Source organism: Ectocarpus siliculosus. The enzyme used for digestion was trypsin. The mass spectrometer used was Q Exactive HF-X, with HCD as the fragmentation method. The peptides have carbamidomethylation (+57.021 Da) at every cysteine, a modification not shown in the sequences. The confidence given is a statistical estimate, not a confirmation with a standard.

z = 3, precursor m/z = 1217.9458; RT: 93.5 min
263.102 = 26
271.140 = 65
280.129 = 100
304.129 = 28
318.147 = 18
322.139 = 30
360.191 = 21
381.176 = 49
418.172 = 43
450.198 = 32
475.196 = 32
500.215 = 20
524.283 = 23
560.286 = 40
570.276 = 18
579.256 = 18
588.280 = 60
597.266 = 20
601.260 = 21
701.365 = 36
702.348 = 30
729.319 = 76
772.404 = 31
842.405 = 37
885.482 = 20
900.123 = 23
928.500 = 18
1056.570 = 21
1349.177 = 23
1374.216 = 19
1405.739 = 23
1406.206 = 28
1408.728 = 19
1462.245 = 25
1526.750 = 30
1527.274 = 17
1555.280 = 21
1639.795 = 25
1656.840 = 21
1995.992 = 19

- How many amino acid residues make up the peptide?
  It contains 33 residues.

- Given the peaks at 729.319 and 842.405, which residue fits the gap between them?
  The residue matching the gap of 113.086 is leucine or isoleucine (L/I), residue mass 113.084.

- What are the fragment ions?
  280.129 (y2 +FN) | 381.176 (y3 +T) | 601.260 (y5 +GY) | 729.319 (y7 +GA) | 842.405 (y8 +L) | 1656.840 (y15) | 271.140 (b3 +AAQ) | 418.172 (b4 +M(+15.99)) | 475.196 (b5 +G) | 588.280 (b6 +I) | 701.365 (b7 +L) | 772.404 (b8 +A) | 885.482 (b9 +L) | 1526.750 (b14) | 1639.795 (b15 +L) | 1995.992 (b18 +NNK) | 1349.177 (b24 2+) | 1462.245 (b26 2+ +LL) | 263.102 (y2-NH3) | 524.283 (b6-CH4SO) | 570.276 (b6-H2O) | 560.286 (a6) | 304.129 (int(GYT-H2O)) | 318.147 (int(M(+15.99)GI)) | 322.139 (int(GYT)) | 360.191 (int(PYV)) | 702.348 (int(PYVIND))

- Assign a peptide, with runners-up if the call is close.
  {"AAQM(+15.99)GILALM(+15.99)VHEELNNKPYVINDLLGAGYTFN": "secure"}